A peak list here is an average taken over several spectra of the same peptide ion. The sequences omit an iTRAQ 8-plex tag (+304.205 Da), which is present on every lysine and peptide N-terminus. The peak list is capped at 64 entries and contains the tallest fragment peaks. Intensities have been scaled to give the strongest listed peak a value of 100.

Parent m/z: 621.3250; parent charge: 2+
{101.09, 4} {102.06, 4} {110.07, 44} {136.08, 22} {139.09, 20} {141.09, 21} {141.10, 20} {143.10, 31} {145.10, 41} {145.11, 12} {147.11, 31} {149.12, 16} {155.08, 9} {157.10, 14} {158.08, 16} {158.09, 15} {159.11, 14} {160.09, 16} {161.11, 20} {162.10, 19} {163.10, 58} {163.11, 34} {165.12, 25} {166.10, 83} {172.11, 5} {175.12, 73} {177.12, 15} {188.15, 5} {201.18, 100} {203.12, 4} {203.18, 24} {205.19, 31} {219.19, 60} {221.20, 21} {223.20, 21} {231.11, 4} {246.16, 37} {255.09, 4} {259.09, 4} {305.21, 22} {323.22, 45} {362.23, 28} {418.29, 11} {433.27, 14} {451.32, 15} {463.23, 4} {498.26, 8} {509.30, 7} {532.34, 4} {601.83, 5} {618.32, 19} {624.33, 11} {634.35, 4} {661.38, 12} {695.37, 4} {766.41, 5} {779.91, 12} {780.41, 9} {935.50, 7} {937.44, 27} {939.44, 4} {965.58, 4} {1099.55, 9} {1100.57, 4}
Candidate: GFDAATEAR - very strong
PTMs: only the fixed ones; Molecular formula: C46[13C]7H84N15[15N]O18; Calculated mass: 1240.6355 Da; Matched intensity: 17%; Protein's organism: Escherichia coli; Residues the ladder does not order: T6-E7
Peak identities: imm. E at 102.06, y1-NH3 at 158.09, y1 at 175.12, y2 at 246.16, cleaved tag at 305.21, b1 at 362.23, b2 at 509.30, y6 at 618.32, b3 at 624.33, b4 at 695.37, b5 at 766.41

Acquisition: Source organism: Escherichia coli. Peptide fragmentation: HCD.